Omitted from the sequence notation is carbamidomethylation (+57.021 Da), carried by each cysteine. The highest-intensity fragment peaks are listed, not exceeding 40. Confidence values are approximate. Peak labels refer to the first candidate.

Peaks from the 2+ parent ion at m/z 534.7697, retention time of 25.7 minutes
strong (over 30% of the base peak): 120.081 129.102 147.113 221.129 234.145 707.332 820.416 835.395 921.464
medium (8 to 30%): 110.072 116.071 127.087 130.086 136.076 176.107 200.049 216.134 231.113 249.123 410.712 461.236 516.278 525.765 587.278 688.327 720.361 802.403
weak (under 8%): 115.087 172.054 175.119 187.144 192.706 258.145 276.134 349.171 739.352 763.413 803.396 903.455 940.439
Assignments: y1 +K = 147.113, y2 +S = 234.145, y3 +D = 349.171, y6 +SRD = 707.332, y7 +I = 820.416, y7^2+ = 410.712, y8 +T = 921.464, y8^2+ = 461.236, b2 +FT = 249.123, b6 = 720.361, b7 +D = 835.395, y1-H2O = 129.102, y1-NH3 = 130.086, y2-H2O = 216.134, y7-H2O = 802.403, y7-NH3 = 803.396, y8-H2O = 903.455, b2-H2O = 231.113, a2 = 221.129, p-H2O^2+ = 525.765, F immonium = 120.081
Assignment: FTISRDDSK (65%) / FTISRDN[+0.9840]SK (20%)

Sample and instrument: The sample is from Homo sapiens. Sample conditions: material: saliva; clinical group: healthy; fraction: 6. The proteins were cleaved with trypsin. Fragmentation | HCD.